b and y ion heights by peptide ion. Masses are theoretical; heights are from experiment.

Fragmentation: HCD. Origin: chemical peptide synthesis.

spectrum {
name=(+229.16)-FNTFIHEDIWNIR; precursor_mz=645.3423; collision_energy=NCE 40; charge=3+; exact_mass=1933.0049
Peak m/z  RA [%]  Annotation
592.329  100  b3
739.398  86  b4
701.409  54  y5
945.479  46  y7
491.282  38  b2
816.436  37  y6
852.482  36  b5
1082.538  28  y8
175.119  25  y1
617.309  21  b8 2+
588.325  20  y4
377.239  17  b1
541.773  10  y8 2+
402.246  8  y3
288.203  7  y2
722.373  5  y11 2+
1195.622  5  y9
559.795  4  b7 2+
495.274  3  b6 2+
673.851  1  b9 2+
1342.690  1  y10
}

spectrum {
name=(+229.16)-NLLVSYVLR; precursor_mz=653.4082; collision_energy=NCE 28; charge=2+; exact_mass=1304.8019
Peak m/z  RA [%]  Annotation
175.119  100  y1
1018.613  49  b7
669.450  47  b4
457.297  43  b2
1131.698  39  b8
344.213  33  b1
736.435  30  y6
919.545  30  b6
570.381  29  b3
849.519  28  y7
637.367  24  y5
756.482  24  b5
962.603  23  y8
288.203  10  y2
550.335  8  y4
}

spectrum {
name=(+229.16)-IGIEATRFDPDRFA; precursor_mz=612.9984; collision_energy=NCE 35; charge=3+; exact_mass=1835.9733
Peak m/z  RA [%]  Annotation
616.845  100  b9 2+
605.304  70  y5
393.224  16  y3
642.402  16  b4
722.885  16  b11 2+
513.360  9  b3
598.296  9  y10 2+
485.798  7  b7 2+
713.440  6  b5
343.254  5  b1
400.276  5  b2
747.870  5  y13 2+
720.331  4  y6
867.400  4  y7
237.123  3  y2
559.332  2  b8 2+
814.487  2  b6
303.156  1  y5 2+
}

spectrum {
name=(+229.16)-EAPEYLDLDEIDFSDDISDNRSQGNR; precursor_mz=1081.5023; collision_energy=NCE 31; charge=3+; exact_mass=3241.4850
Peak m/z  RA [%]  Annotation
416.213  100  y7 2+
805.861  84  y14 2+
573.784  78  y10 2+
631.298  65  y11 2+
984.438  35  y17 2+
1047.520  35  b7
1098.494  34  y19 2+
430.250  32  b2
1407.128  23  y24 2+
359.213  22  b1
1275.631  22  b9
1632.784  19  b12
656.345  13  b4
1442.647  13  y25 2+
819.409  10  b5
932.493  10  b6
175.119  9  y1
1404.673  9  b10
831.418  8  y7
919.917  8  y16 2+
1294.081  8  y22 2+
561.274  6  y5
517.242  5  y9 2+
863.375  5  y15 2+
1041.952  5  y18 2+
1160.604  5  b8
1534.694  5  b25 2+
346.183  4  y3
473.726  4  y8 2+
732.327  4  y13 2+
1146.561  4  y10
1156.007  4  y20 2+
1212.549  4  y21 2+
1261.588  4  y11
1341.616  4  b21 2+
1517.757  4  b11
474.242  3  y4
688.811  3  y12 2+
1033.477  3  y9
1610.715  3  y14
1376.615  1  y12
}

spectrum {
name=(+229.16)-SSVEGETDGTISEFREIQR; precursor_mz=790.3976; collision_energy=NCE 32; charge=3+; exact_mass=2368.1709
Peak m/z  RA [%]  Annotation
668.354  100  y11 2+
1034.484  32  b8
776.392  26  y13 2+
175.119  20  y1
424.741  19  y6 2+
818.409  16  b6
632.345  14  b4
1098.037  11  b18 2+
869.424  9  y15 2+
416.262  7  y3
317.202  6  b1
503.303  6  b3
977.466  6  b16 2+
1026.995  6  y18 2+
689.367  5  b5
404.234  4  b2
1034.008  4  b17 2+
1192.553  4  b10
303.178  3  y2
545.304  3  y4
589.320  3  y9 2+
912.944  3  b15 2+
919.457  3  b7
933.945  3  y16 2+
1091.505  3  b9
639.844  2  y10 2+
725.868  2  y12 2+
983.479  2  y17 2+
1521.712  2  b13
489.262  1  y7 2+
}